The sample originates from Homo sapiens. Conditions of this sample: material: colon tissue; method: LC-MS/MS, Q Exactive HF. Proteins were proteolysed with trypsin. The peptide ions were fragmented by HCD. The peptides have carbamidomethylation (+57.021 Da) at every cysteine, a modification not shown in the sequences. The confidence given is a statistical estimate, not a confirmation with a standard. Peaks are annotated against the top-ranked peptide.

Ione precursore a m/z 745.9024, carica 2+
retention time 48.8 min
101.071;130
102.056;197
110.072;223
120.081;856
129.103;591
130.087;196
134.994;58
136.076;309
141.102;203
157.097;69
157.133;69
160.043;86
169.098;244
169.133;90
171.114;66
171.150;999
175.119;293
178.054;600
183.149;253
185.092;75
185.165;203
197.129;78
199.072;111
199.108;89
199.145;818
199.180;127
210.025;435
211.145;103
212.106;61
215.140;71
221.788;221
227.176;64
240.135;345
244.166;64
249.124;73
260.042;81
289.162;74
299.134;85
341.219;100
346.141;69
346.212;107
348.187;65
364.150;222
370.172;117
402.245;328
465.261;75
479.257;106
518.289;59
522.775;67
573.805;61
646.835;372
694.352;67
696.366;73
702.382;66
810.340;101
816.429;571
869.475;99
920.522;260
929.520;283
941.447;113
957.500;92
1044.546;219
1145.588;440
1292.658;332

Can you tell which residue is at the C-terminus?
That is arginine (R).

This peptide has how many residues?
It contains 13 residues.

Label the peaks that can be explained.
120.08 F immonium
171.11 internal-LG
171.15 a2
175.12 y1
199.15 b2
249.12 internal-FT
289.16 y2
346.14 internal-FTD-H2O
346.21 b3
364.15 internal-FTD
402.25 y3
465.26 y8 2+
479.26 b9-NH3 2+
522.78 y9 2+
646.84 y11 2+
696.37 y12 2+
816.43 y7
929.52 y8
957.50 b9-NH3
1044.55 y9
1145.59 y10
1292.66 y11

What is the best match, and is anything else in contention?
1. VVFTDLGNKDLNR | confident, 99%

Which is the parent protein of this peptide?
Dedicator of cytokinesis protein 2 (DOCK2, Q92608), residues 278 to 290.